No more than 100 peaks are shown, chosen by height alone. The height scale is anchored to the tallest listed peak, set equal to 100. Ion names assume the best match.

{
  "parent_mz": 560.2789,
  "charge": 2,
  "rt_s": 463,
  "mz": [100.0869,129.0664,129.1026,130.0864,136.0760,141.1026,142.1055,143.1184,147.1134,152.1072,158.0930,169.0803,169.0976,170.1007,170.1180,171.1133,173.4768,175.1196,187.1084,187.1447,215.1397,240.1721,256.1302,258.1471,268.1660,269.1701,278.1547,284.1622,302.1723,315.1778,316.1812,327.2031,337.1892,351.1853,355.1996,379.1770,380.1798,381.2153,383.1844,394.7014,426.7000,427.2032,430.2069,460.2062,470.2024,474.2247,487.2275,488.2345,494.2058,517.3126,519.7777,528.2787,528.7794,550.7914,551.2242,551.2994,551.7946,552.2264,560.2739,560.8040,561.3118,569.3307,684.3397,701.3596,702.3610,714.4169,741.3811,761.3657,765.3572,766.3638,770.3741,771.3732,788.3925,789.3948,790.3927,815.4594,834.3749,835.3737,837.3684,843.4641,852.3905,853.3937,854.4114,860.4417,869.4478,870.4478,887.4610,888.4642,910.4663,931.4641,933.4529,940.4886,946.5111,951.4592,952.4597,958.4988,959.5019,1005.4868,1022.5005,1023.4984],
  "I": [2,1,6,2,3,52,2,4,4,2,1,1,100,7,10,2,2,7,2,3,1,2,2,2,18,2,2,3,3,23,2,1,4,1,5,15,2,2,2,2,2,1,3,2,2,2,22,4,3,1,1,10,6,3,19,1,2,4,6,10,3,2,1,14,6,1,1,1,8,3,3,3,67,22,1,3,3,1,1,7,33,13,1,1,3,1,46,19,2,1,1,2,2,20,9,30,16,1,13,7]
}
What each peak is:
175.12: y1 +R
379.18: y3 +GM[Oxidation]
494.21: y4 +D
551.22: y5 +G
765.36: y6 +K[hydroxyisobutyryl]
383.18: y6^2
852.39: y7 +S
426.70: y7^2
951.46: y8 +V
1022.50: y9 +A
169.10: b2 +PA
268.17: b3 +V
355.20: b4 +S
569.33: b5 +K[hydroxyisobutyryl]
741.38: b7 +GD
158.09: y1-NH3
315.18: y3-CH4SO
430.21: y4-CH4SO
487.23: y5-CH4SO
701.36: y6-CH4SO
351.19: y6-CH4SO^2
788.39: y7-CH4SO
834.37: y7-H2O
394.70: y7-CH4SO^2
887.46: y8-CH4SO
933.45: y8-H2O
958.50: y9-CH4SO
337.19: b4-H2O
141.10: a2
240.17: a3
327.20: a4
528.28: p-CH4SO^2
143.12: AV-CO internal
171.11: AV internal
187.11: VS internal
258.15: AVS internal
284.16: SK[hydroxyisobutyryl]-H2O internal
302.17: SK[hydroxyisobutyryl] internal
474.22: SK[hydroxyisobutyryl]GD internal
142.11: a2 iso1
170.10: b2 iso1
269.17: b3 iso1
316.18: y3-CH4SO iso1
380.18: y3 iso1
427.20: y7^2 iso1
488.23: y5-CH4SO iso1
528.78: p-CH4SO^2 iso1
552.23: y5 iso1
702.36: y6-CH4SO iso1
766.36: y6 iso1
789.39: y7-CH4SO iso1
790.39: y7-CH4SO iso2
835.37: y7-H2O iso1
853.39: y7 iso1
888.46: y8-CH4SO iso1
952.46: y8 iso1
959.50: y9-CH4SO iso1
1023.50: y9 iso1
Best match: PAVSK[hydroxyisobutyryl]GDGM[Oxidation]R
Est. probability: 90%
Modifications: hydroxyisobutyrylation on K5 and oxidation on M9 | Elemental formula: C45H78N14O17S | Calculated monoisotopic mass: 1118.5390 Da | Precursor error: +3.8 ppm | Intensity explained: 86% | Backbone bonds with an ion: 8 of 9 | Precursor neutral mass: 1118.543 Da | Order not shown by the fragments: G8-M9

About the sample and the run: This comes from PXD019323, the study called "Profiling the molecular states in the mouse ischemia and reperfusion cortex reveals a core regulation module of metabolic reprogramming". The specimen is from Mus musculus. The peptides result from digestion with trypsin. The spectra come from Q Exactive Plus, and fragmentation was by HCD.